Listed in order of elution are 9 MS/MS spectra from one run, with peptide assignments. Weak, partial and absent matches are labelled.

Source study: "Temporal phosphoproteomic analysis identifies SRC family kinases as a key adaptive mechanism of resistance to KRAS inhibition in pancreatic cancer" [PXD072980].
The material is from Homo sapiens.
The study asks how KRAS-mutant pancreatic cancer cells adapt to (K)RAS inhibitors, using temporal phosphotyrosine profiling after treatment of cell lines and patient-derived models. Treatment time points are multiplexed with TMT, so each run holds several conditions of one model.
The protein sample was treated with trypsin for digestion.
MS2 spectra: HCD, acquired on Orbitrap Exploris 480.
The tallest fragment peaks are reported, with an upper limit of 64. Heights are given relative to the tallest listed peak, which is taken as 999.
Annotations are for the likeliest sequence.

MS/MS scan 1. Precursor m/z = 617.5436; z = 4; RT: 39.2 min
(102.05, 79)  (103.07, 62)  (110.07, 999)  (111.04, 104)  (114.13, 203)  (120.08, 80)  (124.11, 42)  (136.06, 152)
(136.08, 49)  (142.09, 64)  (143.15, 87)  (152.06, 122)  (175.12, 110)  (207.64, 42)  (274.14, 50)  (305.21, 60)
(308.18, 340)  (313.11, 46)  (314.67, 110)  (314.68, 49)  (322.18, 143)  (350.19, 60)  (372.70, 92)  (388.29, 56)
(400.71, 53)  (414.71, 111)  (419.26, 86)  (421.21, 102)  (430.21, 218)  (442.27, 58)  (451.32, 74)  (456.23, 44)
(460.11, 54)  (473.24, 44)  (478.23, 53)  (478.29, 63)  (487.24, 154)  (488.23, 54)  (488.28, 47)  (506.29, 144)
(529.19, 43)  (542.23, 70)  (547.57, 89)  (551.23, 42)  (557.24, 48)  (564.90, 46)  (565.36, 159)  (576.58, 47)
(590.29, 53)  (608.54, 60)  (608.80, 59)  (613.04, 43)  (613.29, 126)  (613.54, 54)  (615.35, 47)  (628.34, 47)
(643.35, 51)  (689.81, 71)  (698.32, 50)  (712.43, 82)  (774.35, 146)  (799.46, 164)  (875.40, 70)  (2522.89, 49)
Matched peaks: 102.05 immonium E, 110.07 immonium H, 120.08 immonium F, 136.08 immonium Y, 305.21 whole tag, 322.18 b3++, 372.70 b4++, 419.26 b1, 421.21 b5-H2O++, 430.21 b5++, 451.32 y1, 460.11 internal SY(+79.97)E, 478.23 b6-H2O++, 478.29 a2, 487.24 b6++, 488.28 b2-H2O, 506.29 b2, 565.36 y2, 613.04 precursor-H2O++++, 613.29 precursor-NH3++++, 613.54 precursor-NH3++++ isotope, 615.35 a3, 643.35 b3, 698.32 y8++, 712.43 y3, 799.46 y4
Top candidate: (+304.21)-NSHTDNVSY(+79.97)EHSFNK(+304.21)
Posterior probability: 0.98
Other contenders: -
Explained intensity: 52%
From protein: Adhesion G-protein coupled receptor G6 (ADGRG6, Q86SQ4)
Observed mass: 2466.145 Da

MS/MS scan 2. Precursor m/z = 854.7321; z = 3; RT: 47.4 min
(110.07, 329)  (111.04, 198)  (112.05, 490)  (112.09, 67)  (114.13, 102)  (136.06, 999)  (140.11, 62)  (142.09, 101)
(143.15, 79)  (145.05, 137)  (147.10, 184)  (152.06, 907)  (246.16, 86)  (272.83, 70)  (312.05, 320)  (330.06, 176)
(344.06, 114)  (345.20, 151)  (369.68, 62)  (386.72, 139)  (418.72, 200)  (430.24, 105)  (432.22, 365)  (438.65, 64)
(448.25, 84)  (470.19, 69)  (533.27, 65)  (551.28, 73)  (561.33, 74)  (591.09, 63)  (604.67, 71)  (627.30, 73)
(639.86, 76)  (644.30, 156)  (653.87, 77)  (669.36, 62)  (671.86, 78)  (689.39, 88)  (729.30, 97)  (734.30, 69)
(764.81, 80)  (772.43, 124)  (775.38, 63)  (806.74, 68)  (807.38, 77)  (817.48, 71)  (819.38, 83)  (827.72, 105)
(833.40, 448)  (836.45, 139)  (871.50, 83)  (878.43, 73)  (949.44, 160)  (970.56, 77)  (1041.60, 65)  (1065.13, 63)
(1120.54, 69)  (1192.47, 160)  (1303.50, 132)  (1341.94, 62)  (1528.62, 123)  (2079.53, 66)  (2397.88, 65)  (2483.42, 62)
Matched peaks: 110.07 immonium H, 112.09 immonium R-NH3, 246.16 y2, 432.22 y4, 470.19 internal PDGEA, 561.33 b2, 644.30 y6, 689.39 b3, 729.30 y12++, 764.81 y13++, 772.43 b4-CH4SO, 807.38 b10++, 833.40 precursor-CH4SO+++, 871.50 b5-CH4SO, 949.44 y9, 970.56 b6-CH4SO, 1041.60 b7-CH4SO, 1192.47 y10, 1303.50 y11-NH3, 1528.62 y13
Top candidate: (+304.21)-QQQM(+15.99)VVAHQY(+79.97)SFAPDGEAR
Posterior probability: 0.99
Other contenders: -
Explained intensity: 31%
From protein: Tensin-3 (TNS3, Q68CZ2)
Observed mass: 2561.174 Da

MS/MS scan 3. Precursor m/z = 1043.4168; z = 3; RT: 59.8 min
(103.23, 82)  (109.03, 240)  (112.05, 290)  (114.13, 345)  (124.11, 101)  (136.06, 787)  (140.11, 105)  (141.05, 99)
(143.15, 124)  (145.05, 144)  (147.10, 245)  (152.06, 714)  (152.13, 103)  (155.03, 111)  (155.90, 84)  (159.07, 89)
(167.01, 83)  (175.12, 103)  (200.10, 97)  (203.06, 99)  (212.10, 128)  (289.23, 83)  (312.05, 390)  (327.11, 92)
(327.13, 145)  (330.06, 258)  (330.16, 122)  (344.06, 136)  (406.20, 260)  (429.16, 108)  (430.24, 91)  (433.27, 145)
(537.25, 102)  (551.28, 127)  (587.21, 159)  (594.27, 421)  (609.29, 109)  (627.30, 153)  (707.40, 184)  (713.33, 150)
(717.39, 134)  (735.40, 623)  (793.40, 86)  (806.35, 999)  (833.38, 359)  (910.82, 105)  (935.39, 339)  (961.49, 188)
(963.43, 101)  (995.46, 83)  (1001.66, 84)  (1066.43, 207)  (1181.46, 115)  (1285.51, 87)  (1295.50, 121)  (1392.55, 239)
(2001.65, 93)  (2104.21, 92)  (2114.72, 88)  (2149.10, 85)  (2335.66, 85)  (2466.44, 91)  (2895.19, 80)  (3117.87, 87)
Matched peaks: 175.12 y1, 327.13 internal PND, 406.20 y4, 429.16 internal PESD, 433.27 b1, 537.25 y5, 587.21 internal PNDME, 594.27 y6, 707.40 a4, 717.39 b4-H2O, 735.40 b4, 806.35 y8, 935.39 y9, 961.49 b6, 1066.43 y10, 1181.46 y11, 1295.50 y12, 1392.55 y13
Top candidate: (+304.21)-QNSTPESDY(+79.97)DNTPNDMEPDGMGSSR
Posterior probability: 0.90
Other contenders: (+304.21)-QNSTPES(+79.97)DYDNTPNDMEPDGMGSSR (prob. 0.05)
The doubt is over which residue is modified.
Explained intensity: 38%
From protein: ARF GTPase-activating protein GIT2 (GIT2, Q14161)
Observed mass: 3127.229 Da

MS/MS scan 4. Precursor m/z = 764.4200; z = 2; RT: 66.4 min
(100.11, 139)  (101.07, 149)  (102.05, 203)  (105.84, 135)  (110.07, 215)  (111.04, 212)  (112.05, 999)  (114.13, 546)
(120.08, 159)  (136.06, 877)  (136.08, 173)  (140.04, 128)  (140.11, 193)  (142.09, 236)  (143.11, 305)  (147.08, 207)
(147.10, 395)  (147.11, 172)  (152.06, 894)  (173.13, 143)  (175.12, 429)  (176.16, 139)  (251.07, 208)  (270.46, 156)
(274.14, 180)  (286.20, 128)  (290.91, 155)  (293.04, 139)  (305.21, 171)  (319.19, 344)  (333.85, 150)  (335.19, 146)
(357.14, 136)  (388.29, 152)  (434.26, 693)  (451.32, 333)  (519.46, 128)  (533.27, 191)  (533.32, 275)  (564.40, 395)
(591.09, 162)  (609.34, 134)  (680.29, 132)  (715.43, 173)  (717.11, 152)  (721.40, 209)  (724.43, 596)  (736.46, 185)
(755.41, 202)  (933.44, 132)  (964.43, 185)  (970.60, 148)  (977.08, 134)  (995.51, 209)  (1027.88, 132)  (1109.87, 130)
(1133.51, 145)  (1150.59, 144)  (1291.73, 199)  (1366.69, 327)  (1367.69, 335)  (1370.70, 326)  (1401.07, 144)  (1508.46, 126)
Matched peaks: 102.05 immonium E, 136.08 immonium Y, 305.21 whole tag, 434.26 b1, 451.32 y1, 533.32 b2, 564.40 y2, 715.43 precursor-H3PO4++, 721.40 b4, 755.41 precursor-H2O++, 964.43 b5, 995.51 y5
Top candidate: (+304.21)-EVSTY(+79.97)IK(+304.21)
Posterior probability: 0.99
Other contenders: -
Explained intensity: 20%
Observed mass: 1526.825 Da

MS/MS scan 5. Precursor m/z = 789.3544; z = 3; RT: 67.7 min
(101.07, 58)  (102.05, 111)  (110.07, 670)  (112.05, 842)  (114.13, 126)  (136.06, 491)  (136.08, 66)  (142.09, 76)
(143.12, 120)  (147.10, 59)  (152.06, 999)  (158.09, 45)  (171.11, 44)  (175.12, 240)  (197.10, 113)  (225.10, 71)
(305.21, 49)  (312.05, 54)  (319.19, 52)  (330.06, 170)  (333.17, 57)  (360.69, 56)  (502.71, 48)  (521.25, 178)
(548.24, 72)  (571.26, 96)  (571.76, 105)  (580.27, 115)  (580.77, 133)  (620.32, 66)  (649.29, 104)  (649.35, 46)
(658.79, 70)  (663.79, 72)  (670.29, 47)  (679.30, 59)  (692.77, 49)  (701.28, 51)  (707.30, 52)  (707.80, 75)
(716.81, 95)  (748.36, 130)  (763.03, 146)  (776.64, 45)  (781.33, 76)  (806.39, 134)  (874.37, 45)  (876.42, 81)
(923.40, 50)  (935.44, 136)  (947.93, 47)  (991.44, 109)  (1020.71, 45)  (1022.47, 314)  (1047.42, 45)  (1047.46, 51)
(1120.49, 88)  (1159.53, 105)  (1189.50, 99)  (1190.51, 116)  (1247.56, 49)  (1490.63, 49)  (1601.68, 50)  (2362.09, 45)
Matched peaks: 101.07 immonium Q, 102.05 immonium E, 110.07 immonium H, 136.08 immonium Y, 158.09 y1-NH3, 175.12 y1, 197.10 internal SH-CO, 225.10 internal SH, 305.21 whole tag, 521.25 y4, 548.24 b1, 571.26 y9-H2O++, 571.76 y9-H2O++ isotope, 580.27 y9++, 580.77 y9++ isotope, 620.32 y5, 649.29 b2, 663.79 b8-H2O++, 679.30 y11-H2O++, 707.30 b9-H2O++, 707.80 b9-H2O++ isotope, 748.36 b3, 806.39 y6, 876.42 b4, 923.40 b12++, 935.44 y7, 991.44 b5, 1022.47 y8, 1120.49 b6, 1159.53 y9, 1189.50 b7-H2O, 1190.51 b7-H2O isotope, 1490.63 y12
Top candidate: (+304.21)-Y(+79.97)TVQDESHSEWVSC(+57.02)VR
Posterior probability: 0.99
Other contenders: -
Explained intensity: 49%
From protein: Small ribosomal subunit protein RACK1 (RACK1, P63244)
Observed mass: 2365.041 Da

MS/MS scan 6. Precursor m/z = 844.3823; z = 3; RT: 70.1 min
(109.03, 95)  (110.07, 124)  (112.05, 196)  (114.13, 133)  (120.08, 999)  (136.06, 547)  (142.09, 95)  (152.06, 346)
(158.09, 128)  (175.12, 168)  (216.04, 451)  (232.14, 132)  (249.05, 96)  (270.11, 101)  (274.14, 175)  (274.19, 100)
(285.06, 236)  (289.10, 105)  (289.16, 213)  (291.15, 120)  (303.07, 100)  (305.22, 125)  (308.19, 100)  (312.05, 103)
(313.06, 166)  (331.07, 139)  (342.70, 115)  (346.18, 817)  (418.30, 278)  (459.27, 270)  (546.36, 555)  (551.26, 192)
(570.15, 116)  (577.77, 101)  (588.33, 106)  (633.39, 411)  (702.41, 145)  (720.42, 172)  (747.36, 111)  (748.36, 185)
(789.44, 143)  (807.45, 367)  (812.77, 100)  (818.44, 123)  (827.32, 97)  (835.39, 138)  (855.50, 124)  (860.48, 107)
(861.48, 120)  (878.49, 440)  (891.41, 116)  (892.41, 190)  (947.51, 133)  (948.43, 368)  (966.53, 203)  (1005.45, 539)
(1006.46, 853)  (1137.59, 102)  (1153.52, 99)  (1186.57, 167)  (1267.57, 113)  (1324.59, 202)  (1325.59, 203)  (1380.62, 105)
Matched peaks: 120.08 immonium F, 158.09 y1-NH3, 175.12 y1, 216.04 immonium Y(ph), 232.14 y2, 289.10 internal C(+57.02)Q, 289.16 y3, 303.07 internal SY(+79.97)-CO, 305.22 whole tag, 313.06 internal SY(+79.97)-H2O, 331.07 internal SY(+79.97), 346.18 y4, 418.30 b1, 459.27 y5, 546.36 b2, 633.39 b3, 702.41 b4-H2O, 720.42 b4, 747.36 y7, 789.44 b5-H2O, 807.45 b5, 827.32 y17++, 860.48 b6-H2O, 878.49 b6, 891.41 y9, 947.51 b7-H2O, 948.43 y10, 1005.45 y11
Top candidate: (+304.21)-LQSSSASY(+79.97)GGGFGGGSC(+57.02)QLGGGR
Posterior probability: 0.70
Other contenders: (+304.21)-LQSSSAS(+79.97)YGGGFGGGSC(+57.02)QLGGGR (prob. 0.30)
The doubt is over which residue is modified.
From protein: Keratin, type I cytoskeletal 13 (KRT13, P13646)
Observed mass: 2530.125 Da

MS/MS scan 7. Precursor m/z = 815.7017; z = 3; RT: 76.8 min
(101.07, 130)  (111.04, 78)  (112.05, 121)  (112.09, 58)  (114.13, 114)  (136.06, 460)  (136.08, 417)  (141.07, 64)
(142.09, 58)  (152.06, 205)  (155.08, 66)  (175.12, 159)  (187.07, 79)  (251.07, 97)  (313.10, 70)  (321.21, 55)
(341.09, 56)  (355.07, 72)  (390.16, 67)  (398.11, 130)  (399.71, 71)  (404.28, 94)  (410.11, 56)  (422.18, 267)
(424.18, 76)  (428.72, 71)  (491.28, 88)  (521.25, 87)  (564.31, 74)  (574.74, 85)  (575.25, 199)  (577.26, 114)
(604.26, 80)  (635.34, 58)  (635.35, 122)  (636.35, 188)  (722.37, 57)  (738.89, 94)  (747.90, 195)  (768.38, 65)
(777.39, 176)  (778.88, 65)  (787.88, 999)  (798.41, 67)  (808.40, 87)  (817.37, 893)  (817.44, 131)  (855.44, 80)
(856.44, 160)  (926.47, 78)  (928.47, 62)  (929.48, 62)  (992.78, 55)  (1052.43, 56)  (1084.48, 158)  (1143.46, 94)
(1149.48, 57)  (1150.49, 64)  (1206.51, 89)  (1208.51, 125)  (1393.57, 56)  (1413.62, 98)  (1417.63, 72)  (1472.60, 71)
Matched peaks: 101.07 immonium Q, 112.09 immonium R-NH3, 136.08 immonium Y, 175.12 y1, 404.28 b1, 422.18 y3, 521.25 y4, 564.31 b2, 574.74 y9++, 604.26 y16+++, 635.35 b3, 798.41 b4, 808.40 y7, 855.44 b5, 926.47 b6
Top candidate: (+304.21)-VC(+57.02)AYGAQGEGPY(+79.97)SSLVSC(+57.02)R
Posterior probability: 0.99
Other contenders: -
Explained intensity: 22%
From protein: Integrin beta-4 (ITGB4, P16144)
Observed mass: 2444.083 Da

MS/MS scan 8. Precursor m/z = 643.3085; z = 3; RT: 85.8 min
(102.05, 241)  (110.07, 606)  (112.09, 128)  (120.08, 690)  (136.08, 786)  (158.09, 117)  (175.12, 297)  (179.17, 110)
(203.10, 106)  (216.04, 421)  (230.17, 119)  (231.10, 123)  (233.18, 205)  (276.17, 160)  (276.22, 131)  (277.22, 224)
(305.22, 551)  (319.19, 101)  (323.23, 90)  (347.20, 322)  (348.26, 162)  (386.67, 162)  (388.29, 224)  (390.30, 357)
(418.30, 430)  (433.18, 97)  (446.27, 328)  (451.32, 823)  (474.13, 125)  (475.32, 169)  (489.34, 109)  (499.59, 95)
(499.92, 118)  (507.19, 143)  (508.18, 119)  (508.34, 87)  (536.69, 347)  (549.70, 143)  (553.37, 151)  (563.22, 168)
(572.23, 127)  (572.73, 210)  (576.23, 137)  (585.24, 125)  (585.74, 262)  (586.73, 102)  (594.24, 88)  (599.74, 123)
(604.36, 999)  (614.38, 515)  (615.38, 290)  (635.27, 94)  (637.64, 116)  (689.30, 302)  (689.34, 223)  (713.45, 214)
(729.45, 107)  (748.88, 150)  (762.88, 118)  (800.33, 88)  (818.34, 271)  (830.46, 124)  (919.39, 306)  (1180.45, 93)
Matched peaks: 102.05 immonium E, 136.08 immonium Y, 216.04 immonium Y(ph), 305.22 whole tag, 390.30 a1, 418.30 b1, 451.32 y1, 475.32 b2, 604.36 b3, 614.38 y2, 713.45 y3
Top candidate: (+304.21)-LGEGS(+79.97)Y(+79.97)GSVYK(+304.21)
Posterior probability: 0.70
Other contenders: (+304.21)-LGEGSY(+79.97)GS(+79.97)VYK(+304.21) (prob. 0.25); (+304.21)-LGEGS(+79.97)YGS(+79.97)VYK(+304.21) (prob. 0.05)
The doubt is over which residue is modified.
From protein: Serine/threonine-protein kinase 4 (STK4, Q13043)
Observed mass: 1926.904 Da

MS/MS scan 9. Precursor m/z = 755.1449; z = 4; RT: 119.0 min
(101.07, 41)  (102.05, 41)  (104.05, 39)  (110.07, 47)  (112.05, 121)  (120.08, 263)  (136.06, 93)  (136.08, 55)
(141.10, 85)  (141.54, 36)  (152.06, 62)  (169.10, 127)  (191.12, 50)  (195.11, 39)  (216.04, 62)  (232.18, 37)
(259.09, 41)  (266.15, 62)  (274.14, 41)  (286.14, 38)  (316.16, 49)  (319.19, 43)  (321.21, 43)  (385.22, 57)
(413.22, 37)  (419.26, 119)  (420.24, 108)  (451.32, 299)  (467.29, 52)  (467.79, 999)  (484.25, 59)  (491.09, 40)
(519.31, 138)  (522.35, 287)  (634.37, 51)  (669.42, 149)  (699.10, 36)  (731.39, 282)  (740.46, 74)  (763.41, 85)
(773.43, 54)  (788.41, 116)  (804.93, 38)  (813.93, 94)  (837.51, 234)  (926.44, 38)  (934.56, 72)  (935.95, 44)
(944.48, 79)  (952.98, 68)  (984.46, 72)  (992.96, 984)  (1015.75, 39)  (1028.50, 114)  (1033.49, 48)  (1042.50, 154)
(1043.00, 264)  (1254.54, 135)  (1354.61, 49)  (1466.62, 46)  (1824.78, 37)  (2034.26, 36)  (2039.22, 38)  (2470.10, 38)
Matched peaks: 102.05 immonium E, 120.08 immonium F, 136.08 immonium Y, 141.10 internal PA-CO, 169.10 internal PA, 195.11 internal PP, 216.04 immonium Y(ph), 259.09 internal EE, 266.15 internal PPA, 316.16 internal PAF, 413.22 internal PPAF, 419.26 y5++, 420.24 b1, 451.32 y1, 467.79 y6++, 484.25 internal PPAFA, 519.31 b2, 522.35 y2, 634.37 b9++, 669.42 y3, 731.39 b4, 740.46 y4, 763.41 b11++, 788.41 b5, 804.93 b12-H2O++, 813.93 b12++, 837.51 y5, 926.44 b13-H2O++, 934.56 y6, 984.46 b14-NH3++, 992.96 b14++, 1033.49 b15-H2O++, 1042.50 b15++, 1043.00 b15++ isotope
Top candidate: (+304.21)-DVPDGPLLREETY(+79.97)DVPPAFAK(+304.21)
Posterior probability: 0.98
Other contenders: -
Explained intensity: 77%
From protein: Breast cancer anti-estrogen resistance protein 1 (BCAR1, P56945)
Observed mass: 3016.550 Da